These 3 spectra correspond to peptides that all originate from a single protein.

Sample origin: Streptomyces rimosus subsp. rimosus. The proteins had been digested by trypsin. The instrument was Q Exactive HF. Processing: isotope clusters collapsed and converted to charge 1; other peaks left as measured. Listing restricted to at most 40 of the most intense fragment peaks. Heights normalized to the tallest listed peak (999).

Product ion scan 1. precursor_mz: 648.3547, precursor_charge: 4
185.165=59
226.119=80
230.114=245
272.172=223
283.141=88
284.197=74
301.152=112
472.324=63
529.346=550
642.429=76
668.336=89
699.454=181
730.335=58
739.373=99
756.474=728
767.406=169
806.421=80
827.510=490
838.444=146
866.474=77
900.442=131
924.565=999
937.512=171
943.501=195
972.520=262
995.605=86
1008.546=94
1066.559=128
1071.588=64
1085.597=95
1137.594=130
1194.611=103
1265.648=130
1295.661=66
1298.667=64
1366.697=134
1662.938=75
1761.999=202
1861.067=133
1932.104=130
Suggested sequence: SAAATGAEAVVVRDPAEAPAGGLGAILR
Match probability: 99%
Annotation:
185.165=59 ?
226.119=80 int. PAG
230.114=245 b3
272.172=223 ?
283.141=88 b4-H2O
284.197=74 ?
301.152=112 b4
472.324=63 y4
529.346=550 y5
642.429=76 y6
668.336=89 ?
699.454=181 y7
730.335=58 b9
739.373=99 ?
756.474=728 y8
767.406=169 ?
806.421=80 ?
827.510=490 y9
838.444=146 ?
866.474=77 ?
900.442=131 ?
924.565=999 y10
937.512=171 ?
943.501=195 ?
972.520=262 ?
995.605=86 y11
1008.546=94 ?
1066.559=128 ?
1071.588=64 ?
1085.597=95 ?
1137.594=130 ?
1194.611=103 ?
1265.648=130 ?
1295.661=66 ?
1298.667=64 b14
1366.697=134 ?
1662.938=75 y17
1761.999=202 y18
1861.067=133 y19
1932.104=130 y20

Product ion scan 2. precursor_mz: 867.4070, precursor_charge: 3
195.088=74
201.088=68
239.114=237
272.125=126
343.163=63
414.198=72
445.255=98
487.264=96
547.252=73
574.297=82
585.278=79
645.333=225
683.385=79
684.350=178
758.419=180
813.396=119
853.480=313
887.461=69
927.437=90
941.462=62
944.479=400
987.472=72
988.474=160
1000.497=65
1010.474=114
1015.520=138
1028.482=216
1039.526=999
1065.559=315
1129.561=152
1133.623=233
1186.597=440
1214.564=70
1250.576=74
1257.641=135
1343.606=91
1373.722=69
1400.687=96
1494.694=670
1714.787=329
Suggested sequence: HFQTAVENTWEQNAGEIAEAAQR
Match probability: 99%
Annotation:
195.088=74 ?
201.088=68 ?
239.114=237 ?
272.125=126 int. AEA
343.163=63 int. VEN
414.198=72 int. AVEN
445.255=98 y4
487.264=96 ?
547.252=73 ?
574.297=82 y5
585.278=79 b5
645.333=225 y6
683.385=79 ?
684.350=178 b6
758.419=180 y7
813.396=119 b7
853.480=313 ?
887.461=69 y8
927.437=90 b8
941.462=62 ?
944.479=400 y9
987.472=72 ?
988.474=160 ?
1000.497=65 ?
1010.474=114 b9-H2O
1015.520=138 y10
1028.482=216 b9
1039.526=999 ?
1065.559=315 ?
1129.561=152 y11
1133.623=233 ?
1186.597=440 ?
1214.564=70 b10
1250.576=74 ?
1257.641=135 ?
1343.606=91 b11
1373.722=69 ?
1400.687=96 ?
1494.694=670 ?
1714.787=329 ?

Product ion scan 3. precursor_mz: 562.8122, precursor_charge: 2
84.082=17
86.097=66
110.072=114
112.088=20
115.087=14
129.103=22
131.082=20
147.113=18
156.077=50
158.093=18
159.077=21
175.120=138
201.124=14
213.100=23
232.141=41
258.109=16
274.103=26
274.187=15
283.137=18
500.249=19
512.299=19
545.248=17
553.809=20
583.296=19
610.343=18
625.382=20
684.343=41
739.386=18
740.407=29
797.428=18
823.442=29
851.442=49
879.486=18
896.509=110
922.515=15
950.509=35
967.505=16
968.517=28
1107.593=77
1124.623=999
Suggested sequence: LDRDITHVR
Match probability: 99%
Annotation:
84.082=17 ?
86.097=66 immonium L/I
110.072=114 immonium H
112.088=20 immonium R-NH3
115.087=14 ?
129.103=22 ?
131.082=20 ?
147.113=18 ?
156.077=50 ?
158.093=18 y1-NH3
159.077=21 ?
175.120=138 y1
201.124=14 a2
213.100=23 ?
232.141=41 ?
258.109=16 ?
274.103=26 ?
274.187=15 y2
283.137=18 ?
500.249=19 b4
512.299=19 y4
545.248=17 ?
553.809=20 precursor-H2O 2+
583.296=19 ?
610.343=18 ?
625.382=20 y5
684.343=41 ?
739.386=18 ?
740.407=29 y6
797.428=18 ?
823.442=29 a7
851.442=49 b7
879.486=18 y7-NH3
896.509=110 y7
922.515=15 a8
950.509=35 b8
967.505=16 ?
968.517=28 ?
1107.593=77 ?
1124.623=999 precursor

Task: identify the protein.
Peptide chain release factor 1 (SRIMR7_36285, A0ABY3ZBE1).

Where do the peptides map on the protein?
HFQTAVENTWEQNAGEIAEAAQR (167-189), LDRDITHVR (240-248), SAAATGAEAVVVRDPAEAPAGGLGAILR (345-372).

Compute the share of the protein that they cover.
60 out of 380 residues (16%).